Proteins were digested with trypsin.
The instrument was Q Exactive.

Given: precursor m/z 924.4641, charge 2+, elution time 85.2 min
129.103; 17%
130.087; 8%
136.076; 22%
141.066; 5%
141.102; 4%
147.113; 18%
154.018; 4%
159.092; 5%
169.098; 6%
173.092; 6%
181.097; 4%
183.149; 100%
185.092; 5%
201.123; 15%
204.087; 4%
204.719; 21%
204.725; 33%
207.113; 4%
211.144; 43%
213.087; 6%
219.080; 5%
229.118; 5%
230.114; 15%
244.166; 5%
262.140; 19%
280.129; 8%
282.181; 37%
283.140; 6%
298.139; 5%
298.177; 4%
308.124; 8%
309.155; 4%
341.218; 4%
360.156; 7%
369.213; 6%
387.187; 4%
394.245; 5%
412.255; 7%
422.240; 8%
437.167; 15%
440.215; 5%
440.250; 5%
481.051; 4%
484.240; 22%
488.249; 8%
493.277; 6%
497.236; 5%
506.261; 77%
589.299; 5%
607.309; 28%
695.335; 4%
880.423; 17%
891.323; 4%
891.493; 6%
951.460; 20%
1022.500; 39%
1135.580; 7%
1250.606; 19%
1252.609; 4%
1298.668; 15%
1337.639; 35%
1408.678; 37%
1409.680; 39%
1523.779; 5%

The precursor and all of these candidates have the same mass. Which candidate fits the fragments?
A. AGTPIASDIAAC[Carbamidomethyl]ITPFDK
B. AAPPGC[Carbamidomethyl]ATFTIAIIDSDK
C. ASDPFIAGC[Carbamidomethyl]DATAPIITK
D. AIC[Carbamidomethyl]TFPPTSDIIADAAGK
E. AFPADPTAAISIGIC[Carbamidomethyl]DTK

AGTPIASDIAAC[Carbamidomethyl]ITPFDK, choice A. How many b and y ions does each candidate match? 13 for A, 2 for B, 1 for C, 1 for D and 1 for E.

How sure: 0.99
Matched peaks: 129.103 -> y1-H2O, 130.087 -> y1-NH3, 147.113 -> y1, 183.149 -> PI-CO internal, 201.123 -> DI-CO internal, 211.144 -> PI internal, 229.118 -> DI internal, 230.114 -> b3, 262.140 -> y2, 282.181 -> PIA internal, 309.155 -> b4-H2O, 360.156 -> PFD internal, 369.213 -> GTPI internal, 387.187 -> IASD internal, 412.255 -> a5, 422.240 -> b5-H2O, 440.250 -> b5, 484.240 -> PIASD internal, 488.249 -> y4-H2O, 493.277 -> b6-H2O, 506.261 -> y4, 589.299 -> y5-H2O, 607.309 -> y5, 695.335 -> b8-H2O, 880.423 -> y7, 951.460 -> y8, 1022.500 -> y9, 1135.580 -> y10, 1250.606 -> y11, 1337.639 -> y12, 1408.678 -> y13, 1409.680 -> y13 isotope